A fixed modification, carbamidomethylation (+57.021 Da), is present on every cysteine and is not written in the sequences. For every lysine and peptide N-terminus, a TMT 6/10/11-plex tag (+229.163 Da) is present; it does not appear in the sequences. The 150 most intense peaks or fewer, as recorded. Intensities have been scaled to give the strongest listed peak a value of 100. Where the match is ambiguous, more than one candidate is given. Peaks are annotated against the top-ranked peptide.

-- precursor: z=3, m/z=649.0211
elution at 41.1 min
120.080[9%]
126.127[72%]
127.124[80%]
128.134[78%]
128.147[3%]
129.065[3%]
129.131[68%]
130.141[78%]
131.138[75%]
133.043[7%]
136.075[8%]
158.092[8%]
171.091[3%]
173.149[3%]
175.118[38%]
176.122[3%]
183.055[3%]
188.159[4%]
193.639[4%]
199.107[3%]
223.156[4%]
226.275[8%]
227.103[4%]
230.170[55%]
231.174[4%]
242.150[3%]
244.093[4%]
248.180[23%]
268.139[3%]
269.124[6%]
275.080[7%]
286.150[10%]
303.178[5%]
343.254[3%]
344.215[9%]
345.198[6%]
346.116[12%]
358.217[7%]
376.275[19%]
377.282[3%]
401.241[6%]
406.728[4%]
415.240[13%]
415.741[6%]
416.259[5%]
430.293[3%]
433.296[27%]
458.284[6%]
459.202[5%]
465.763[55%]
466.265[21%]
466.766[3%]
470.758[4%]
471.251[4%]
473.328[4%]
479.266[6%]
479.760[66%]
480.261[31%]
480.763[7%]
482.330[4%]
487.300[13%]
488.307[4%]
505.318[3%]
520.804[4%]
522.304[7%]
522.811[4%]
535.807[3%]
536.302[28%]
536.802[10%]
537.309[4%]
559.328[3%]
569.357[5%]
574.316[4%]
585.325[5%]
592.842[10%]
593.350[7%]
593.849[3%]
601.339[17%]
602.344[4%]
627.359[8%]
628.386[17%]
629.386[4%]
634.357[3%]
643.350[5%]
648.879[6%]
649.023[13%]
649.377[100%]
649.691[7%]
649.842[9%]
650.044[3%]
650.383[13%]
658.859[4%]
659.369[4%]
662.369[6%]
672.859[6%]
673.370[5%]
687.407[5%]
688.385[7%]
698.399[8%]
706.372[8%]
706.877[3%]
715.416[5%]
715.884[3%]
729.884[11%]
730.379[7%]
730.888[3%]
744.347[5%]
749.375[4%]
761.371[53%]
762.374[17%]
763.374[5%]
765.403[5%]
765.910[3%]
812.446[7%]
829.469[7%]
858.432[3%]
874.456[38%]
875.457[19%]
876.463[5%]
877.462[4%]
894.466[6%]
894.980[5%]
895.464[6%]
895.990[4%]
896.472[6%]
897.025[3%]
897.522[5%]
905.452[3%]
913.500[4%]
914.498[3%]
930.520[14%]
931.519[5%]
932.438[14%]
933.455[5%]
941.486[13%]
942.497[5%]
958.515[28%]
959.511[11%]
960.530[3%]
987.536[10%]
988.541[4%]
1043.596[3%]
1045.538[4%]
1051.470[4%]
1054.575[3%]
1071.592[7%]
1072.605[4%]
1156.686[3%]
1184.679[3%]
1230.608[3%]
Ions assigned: 126.127 is reporter | 127.124 is reporter | 128.134 is reporter | 129.131 is reporter | 130.141 is reporter | 131.138 is reporter | 133.043 is imm. C(cam) | 158.092 is y1-NH3 | 175.118 is y1 | 176.122 is y1 13C | 193.639 is b1^2 | 230.170 is tag ion | 231.174 is tag ion 13C | 242.150 is internal-LQ | 244.093 is internal-EN | 275.080 is internal-CN | 286.150 is y2-NH3 | 303.178 is y2 | 346.116 is internal-CNA | 358.217 is b4^2 | 406.728 is b5-NH3^2 | 415.240 is b5^2 | 415.741 is b5^2 13C | 416.259 is y3 | 459.202 is internal-ICNA | 470.758 is b6-H2O^2 | 471.251 is b6-NH3^2 | 479.760 is b6^2 | 480.261 is b6^2 13C | 480.763 is b6^2 13C2 | 482.330 is b2-NH3 | 487.300 is y4 | 488.307 is y4 13C | 536.302 is b7^2 | 536.802 is b7^2 13C | 537.309 is b7^2 13C2 | 569.357 is b3-NH3 | 592.842 is b8^2 | 601.339 is y5 | 602.344 is y5 13C | 643.350 is precursor-NH3^3 | 649.023 is precursor^3 | 672.859 is b9^2 | 698.399 is b4-NH3 | 729.884 is b10^2 | 730.379 is b10^2 13C | 744.347 is y6-NH3 | 761.371 is y6 | 762.374 is y6 13C | 763.374 is y6 13C2 | 765.403 is b11^2 | 765.910 is b11^2 13C | 812.446 is b5-NH3 | 829.469 is b5 | 874.456 is y7 | 875.457 is y7 13C | 876.463 is y7 13C2 | 877.462 is y7 13C3 | 930.520 is a6 | 931.519 is a6 13C | 941.486 is b6-NH3 | 942.497 is b6-NH3 13C | 958.515 is b6 | 959.511 is b6 13C | 987.536 is y8 | 988.541 is y8 13C | 1043.596 is a7 | 1054.575 is b7-NH3 | 1071.592 is b7 | 1156.686 is a8 | 1184.679 is b8 | 1230.608 is y10
Possible identities: {"RLSENEIICNALQR": "secure, 99%"}
Modifications: only the fixed ones
Formula: C78[13C]4H142N25[15N]O26S
Explained intensity: 66%
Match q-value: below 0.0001
Protein match: Calcium-binding and coiled-coil domain-containing protein 2 (CALCOCO2, Q13137)
Taxon: Homo sapiens
Observed mass: 1944.041 Da

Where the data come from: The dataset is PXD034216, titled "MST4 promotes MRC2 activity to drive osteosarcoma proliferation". The sample derives from Homo sapiens. Digested with trypsin. Fragmentation: HCD; instrument: Orbitrap Fusion.